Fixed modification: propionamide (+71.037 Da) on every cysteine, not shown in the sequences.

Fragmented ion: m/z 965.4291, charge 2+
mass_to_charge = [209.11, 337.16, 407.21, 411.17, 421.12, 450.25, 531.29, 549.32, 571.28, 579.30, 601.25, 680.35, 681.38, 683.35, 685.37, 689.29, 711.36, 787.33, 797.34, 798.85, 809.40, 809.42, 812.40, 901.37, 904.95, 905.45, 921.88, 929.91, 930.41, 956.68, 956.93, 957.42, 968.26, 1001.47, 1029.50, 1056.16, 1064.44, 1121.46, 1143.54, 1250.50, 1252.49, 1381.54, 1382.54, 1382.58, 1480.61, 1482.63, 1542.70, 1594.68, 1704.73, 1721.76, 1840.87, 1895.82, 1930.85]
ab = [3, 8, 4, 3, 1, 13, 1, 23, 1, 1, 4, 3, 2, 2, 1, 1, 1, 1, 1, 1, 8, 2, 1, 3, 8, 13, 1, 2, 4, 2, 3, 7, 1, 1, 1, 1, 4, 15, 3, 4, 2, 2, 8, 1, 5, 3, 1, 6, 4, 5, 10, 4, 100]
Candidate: AHQLVMEGYNWCHDR
Estimated probability: 99%
Modifications: only the fixed ones; Elemental formula: C83H120N26O24S2; Calculated mass: 1928.8410 Da; Error: +1.4 ppm; Cleavages seen: 11 of 14; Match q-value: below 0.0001; Stretches of unproven order: C12-R15
Marked peaks: y4 (601.25), y5 (787.33), y6 (901.37), y7 (1064.44), y8 (1121.46), y9 (1250.50), y10 (1381.54), y11 (1480.61), y12++ (797.34), y13 (1721.76), y14++ (929.91), b2 (209.11), b3 (337.16), b4 (450.25), b5 (549.32), b6 (680.35), b7 (809.40), b9 (1029.50), b10 (1143.54), y13-NH3 (1704.73), parent-NH3++ (956.93), y14++ isotope (930.41), parent-NH3++ isotope (957.42)

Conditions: Sampled organism(s): Homo sapiens. Conditions of this sample: material: cerebral cortex; clinical group: chronic traumatic encephalopathy; extract: sarkosyl-insoluble fraction. The digest was prepared with trypsin. Spectrometer: timsTOF Pro.